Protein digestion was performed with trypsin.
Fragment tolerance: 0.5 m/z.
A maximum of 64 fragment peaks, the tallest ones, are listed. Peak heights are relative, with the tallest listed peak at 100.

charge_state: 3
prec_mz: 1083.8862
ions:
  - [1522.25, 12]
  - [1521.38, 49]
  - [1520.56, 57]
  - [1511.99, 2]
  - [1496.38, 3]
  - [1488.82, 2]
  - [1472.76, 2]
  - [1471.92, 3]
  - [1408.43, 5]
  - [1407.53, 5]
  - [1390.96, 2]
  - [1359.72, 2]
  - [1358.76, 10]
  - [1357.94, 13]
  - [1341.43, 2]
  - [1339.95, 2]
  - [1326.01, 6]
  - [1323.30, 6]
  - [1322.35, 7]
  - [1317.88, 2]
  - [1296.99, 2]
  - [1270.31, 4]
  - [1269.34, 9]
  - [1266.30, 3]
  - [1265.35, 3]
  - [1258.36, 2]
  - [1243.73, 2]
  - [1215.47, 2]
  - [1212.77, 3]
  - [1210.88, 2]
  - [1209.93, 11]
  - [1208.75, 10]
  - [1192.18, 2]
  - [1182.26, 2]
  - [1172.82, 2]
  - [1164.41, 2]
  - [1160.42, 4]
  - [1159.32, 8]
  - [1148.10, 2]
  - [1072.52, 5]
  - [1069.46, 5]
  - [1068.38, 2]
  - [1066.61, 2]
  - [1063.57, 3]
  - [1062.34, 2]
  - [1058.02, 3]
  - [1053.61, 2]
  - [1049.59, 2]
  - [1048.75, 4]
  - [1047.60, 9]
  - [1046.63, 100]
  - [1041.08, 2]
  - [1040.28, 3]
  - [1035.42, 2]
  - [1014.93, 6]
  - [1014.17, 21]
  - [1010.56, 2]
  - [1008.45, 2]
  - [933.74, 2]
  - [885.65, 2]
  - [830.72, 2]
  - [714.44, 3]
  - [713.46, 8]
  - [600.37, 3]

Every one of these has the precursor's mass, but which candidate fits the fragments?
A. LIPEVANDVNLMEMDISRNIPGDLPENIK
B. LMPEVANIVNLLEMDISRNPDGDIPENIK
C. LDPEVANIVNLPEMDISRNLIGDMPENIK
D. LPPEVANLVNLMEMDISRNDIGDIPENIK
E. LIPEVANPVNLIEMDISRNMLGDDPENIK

LPPEVANLVNLMEMDISRNDIGDIPENIK, choice D. A count of matched b and y ions gives 7 for A, 5 for B, 3 for C, 17 for D and 12 for E.

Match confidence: 99%
Assigned peaks:
- 600.37: y5+
- 713.46: y6+
- 885.65: y8+
- 1159.32: y20++
- 1208.75: y21++
- 1265.35: y22++
- 1322.35: y23++
- 1357.94: y24++
- 1471.92: y26++
- 1520.56: y27++
- 1014.17: y27+++
- 1046.63: y28+++
- 1269.34: b23++
- 714.44: y6+ isotope